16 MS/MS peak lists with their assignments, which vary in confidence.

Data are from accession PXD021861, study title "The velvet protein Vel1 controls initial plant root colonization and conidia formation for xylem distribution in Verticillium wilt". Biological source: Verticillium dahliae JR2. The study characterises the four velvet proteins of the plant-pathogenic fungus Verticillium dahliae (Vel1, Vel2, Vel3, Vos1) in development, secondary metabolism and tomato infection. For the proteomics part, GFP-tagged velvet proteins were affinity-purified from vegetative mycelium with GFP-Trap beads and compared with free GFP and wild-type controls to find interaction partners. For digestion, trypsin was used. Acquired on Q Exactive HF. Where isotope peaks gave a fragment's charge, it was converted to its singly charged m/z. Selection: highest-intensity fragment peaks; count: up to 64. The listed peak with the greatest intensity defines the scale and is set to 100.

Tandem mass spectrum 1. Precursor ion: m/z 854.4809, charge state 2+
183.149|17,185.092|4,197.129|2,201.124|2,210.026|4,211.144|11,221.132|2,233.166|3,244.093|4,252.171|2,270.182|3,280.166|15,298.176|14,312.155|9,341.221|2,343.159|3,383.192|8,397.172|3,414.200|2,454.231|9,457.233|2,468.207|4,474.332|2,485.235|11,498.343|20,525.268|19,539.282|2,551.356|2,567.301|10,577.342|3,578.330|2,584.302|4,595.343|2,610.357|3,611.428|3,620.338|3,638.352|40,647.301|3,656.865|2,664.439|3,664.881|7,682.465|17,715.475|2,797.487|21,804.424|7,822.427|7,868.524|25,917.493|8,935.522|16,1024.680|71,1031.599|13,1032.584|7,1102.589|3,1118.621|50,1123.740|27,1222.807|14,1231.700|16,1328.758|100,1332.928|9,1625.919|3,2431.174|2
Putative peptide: no peptide assigned

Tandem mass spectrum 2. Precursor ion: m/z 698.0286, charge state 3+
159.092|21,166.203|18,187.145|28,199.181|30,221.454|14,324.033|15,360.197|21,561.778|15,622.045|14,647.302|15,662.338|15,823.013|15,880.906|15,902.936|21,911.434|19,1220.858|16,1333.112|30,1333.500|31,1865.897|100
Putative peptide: unknown

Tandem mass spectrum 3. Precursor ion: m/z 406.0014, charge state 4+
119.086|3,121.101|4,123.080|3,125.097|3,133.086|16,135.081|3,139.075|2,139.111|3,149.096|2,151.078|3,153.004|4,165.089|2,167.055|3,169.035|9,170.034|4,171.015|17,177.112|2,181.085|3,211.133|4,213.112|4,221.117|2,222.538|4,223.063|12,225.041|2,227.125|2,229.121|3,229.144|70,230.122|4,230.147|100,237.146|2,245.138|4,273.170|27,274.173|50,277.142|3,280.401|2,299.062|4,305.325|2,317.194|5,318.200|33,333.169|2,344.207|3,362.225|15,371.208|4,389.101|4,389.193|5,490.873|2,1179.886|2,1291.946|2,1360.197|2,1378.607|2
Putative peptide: no peptide assigned

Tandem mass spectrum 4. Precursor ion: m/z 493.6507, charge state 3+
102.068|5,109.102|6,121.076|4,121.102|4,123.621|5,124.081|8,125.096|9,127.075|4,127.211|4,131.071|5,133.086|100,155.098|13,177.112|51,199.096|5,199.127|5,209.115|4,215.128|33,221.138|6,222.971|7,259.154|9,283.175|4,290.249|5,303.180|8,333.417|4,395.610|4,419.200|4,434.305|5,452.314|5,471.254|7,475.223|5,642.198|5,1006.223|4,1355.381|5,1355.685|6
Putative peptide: none found

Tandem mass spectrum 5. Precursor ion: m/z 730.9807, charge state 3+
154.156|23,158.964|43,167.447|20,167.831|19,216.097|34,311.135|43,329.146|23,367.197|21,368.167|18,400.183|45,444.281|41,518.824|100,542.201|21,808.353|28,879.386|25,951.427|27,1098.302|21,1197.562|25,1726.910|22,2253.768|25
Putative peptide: no confident match

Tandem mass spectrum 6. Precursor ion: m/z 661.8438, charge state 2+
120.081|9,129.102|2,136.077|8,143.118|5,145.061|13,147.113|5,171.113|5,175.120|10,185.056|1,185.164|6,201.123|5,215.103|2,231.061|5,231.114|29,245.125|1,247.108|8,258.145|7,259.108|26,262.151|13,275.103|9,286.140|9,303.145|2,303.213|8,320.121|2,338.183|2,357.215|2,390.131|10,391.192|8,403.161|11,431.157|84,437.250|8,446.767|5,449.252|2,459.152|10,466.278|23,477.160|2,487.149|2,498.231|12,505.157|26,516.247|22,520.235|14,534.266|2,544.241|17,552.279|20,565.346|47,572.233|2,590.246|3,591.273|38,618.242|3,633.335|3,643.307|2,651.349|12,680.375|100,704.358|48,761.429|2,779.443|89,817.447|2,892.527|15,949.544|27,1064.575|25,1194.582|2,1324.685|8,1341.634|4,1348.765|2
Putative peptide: unidentified

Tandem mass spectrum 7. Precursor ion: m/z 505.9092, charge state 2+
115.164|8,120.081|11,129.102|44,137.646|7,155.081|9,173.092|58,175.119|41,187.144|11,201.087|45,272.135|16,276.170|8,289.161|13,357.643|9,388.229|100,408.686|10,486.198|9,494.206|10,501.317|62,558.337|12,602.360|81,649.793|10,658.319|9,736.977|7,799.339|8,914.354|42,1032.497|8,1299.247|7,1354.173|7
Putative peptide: no peptide assigned

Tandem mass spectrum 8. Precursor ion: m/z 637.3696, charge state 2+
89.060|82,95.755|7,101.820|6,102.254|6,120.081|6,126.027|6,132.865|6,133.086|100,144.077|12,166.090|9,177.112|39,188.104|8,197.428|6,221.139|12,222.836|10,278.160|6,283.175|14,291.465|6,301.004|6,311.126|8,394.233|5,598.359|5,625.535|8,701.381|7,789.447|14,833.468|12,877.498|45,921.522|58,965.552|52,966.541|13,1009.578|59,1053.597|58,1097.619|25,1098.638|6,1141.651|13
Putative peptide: no peptide assigned

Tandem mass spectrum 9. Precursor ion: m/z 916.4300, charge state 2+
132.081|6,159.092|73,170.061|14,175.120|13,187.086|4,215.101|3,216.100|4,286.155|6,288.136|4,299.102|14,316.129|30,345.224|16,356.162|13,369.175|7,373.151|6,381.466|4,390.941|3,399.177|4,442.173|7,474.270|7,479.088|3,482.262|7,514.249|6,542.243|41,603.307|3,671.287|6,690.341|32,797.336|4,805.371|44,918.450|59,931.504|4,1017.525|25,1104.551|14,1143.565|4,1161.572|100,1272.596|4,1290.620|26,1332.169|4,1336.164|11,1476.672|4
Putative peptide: no confident match

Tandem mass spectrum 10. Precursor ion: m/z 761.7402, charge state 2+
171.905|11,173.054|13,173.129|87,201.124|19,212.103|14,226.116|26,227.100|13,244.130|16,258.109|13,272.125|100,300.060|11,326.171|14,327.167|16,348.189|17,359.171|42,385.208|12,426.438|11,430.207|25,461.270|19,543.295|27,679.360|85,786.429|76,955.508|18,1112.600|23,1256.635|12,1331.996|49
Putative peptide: none found

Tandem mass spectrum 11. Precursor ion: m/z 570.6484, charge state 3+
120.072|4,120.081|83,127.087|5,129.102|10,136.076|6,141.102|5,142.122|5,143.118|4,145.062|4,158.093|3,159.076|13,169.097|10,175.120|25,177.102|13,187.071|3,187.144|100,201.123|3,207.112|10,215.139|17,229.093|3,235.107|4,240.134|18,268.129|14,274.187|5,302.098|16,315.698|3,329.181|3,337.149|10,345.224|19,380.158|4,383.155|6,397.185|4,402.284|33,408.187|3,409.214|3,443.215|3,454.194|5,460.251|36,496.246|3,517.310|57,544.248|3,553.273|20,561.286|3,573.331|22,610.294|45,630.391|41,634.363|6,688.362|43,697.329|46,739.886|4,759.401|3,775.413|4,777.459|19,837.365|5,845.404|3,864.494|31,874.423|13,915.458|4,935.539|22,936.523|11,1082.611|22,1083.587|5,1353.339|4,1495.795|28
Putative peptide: not identified

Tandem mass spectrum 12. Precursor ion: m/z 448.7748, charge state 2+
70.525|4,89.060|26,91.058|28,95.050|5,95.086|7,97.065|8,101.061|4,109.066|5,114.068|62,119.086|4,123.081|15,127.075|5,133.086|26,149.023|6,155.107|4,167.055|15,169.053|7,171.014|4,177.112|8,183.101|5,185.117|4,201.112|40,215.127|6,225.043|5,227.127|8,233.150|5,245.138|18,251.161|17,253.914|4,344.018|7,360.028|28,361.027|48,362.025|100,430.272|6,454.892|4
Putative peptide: no reliable match

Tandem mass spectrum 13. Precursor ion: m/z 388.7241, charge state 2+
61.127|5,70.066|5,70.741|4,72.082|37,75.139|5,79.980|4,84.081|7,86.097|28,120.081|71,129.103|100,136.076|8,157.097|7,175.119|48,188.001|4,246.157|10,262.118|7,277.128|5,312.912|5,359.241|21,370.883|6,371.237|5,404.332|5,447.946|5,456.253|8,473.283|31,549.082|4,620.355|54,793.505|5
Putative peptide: GVFNLAR (prob. 85%)
Assignments:
m/z 72.08: imm. V
m/z 86.10: imm. L/I
m/z 120.08: imm. F
m/z 129.10: a2
m/z 157.10: b2
m/z 175.12: y1
m/z 246.16: y2
m/z 262.12: internal FN
m/z 359.24: y3
m/z 456.25: y4-17
m/z 473.28: y4
m/z 620.36: y5

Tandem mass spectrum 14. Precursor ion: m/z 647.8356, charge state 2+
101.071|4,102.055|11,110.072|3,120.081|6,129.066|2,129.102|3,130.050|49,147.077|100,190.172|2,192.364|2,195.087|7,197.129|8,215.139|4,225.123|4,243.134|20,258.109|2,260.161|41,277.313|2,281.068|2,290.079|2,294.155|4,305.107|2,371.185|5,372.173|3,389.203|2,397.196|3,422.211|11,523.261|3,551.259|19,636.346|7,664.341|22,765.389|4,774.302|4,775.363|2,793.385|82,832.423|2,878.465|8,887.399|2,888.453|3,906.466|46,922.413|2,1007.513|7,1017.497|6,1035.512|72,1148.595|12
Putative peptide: unassigned

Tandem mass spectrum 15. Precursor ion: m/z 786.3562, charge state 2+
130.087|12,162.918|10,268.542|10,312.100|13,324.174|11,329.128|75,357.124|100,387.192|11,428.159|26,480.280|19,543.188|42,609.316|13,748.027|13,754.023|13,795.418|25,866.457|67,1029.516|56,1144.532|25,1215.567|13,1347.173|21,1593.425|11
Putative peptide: no confident match

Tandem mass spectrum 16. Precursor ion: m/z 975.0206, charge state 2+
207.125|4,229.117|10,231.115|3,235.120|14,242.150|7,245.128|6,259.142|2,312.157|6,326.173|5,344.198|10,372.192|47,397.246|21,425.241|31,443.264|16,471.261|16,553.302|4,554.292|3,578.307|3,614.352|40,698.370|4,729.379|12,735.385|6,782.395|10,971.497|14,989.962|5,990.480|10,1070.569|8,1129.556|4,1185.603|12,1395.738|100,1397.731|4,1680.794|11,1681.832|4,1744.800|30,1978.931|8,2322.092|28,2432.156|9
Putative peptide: unknown